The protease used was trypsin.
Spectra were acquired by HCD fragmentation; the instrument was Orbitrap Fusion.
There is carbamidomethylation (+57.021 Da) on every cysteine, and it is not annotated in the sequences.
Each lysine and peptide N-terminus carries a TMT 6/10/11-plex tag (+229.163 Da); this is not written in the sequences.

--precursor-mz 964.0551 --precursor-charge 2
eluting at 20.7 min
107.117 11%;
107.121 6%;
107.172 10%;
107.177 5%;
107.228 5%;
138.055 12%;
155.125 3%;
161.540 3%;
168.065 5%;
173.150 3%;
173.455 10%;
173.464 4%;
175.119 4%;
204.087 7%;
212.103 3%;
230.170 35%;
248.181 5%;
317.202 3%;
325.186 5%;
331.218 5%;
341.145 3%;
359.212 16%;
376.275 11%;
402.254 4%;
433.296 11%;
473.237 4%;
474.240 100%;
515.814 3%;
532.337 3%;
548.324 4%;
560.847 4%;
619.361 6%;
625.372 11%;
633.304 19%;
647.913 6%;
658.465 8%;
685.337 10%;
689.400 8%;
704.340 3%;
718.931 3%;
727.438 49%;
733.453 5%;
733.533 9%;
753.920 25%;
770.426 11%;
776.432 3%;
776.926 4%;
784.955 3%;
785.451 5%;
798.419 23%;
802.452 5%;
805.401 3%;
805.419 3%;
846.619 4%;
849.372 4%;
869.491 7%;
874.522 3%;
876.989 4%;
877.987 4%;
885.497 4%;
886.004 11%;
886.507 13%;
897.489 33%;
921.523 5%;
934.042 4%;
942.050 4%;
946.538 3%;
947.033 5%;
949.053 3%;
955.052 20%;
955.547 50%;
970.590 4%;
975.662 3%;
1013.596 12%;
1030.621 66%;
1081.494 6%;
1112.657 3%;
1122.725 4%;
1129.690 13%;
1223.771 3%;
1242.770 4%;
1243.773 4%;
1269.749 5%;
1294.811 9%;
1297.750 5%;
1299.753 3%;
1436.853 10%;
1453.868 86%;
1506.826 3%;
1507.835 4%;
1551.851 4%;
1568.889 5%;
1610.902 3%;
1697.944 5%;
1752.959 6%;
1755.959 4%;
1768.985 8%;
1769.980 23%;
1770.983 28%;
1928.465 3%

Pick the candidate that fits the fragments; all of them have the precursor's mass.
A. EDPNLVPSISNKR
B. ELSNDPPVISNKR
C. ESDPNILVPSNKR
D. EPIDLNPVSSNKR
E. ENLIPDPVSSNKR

Best fit: A

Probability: 99%
Explained peaks: y1 (175.12), int. PN (212.10), tag ion (230.17), int. PNL (325.19), a1 (331.22), b1 (359.21), b2 (474.24), y7^2 (515.81), b4 (685.34), y11-NH3^2 (718.93), y11^2 (727.44), y4 (733.45), a5 (770.43), y12-NH3^2 (776.43), y12^2 (784.96), y12^2 isotope (785.45), b5 (798.42), a6 (869.49), b6 (897.49), precursor-H2O^2 (955.05), precursor-NH3^2 (955.55), y7-NH3 (1013.60), y7 (1030.62), y8-NH3 (1112.66), y8 (1129.69), y9 (1242.77), y9 isotope (1243.77), y11-NH3 (1436.85), y11 (1453.87), y12 (1568.89)